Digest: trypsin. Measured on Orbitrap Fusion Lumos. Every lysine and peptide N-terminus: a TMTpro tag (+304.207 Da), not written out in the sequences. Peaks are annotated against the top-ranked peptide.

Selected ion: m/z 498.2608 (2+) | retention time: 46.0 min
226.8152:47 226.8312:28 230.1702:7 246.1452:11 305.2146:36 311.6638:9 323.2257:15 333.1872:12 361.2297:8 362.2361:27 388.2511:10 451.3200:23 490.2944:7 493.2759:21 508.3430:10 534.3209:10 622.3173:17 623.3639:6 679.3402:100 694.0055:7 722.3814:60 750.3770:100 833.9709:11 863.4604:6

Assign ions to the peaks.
{"246.1452": "y2", "305.2146": "whole tag", "362.2361": "b1", "493.2759": "b2", "622.3173": "b3", "679.3402": "b4", "722.3814": "a5", "750.3770": "b5", "863.4604": "b6"}

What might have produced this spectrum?
GMEGAIN (high, 99%)

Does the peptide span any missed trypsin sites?
No site was missed.

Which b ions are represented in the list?
b1, b2, b3, b4, b5 and b6.

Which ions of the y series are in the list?
y2.

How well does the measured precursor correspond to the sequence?
The m/z should be 498.2612 in theory, so the error is -0.8 ppm.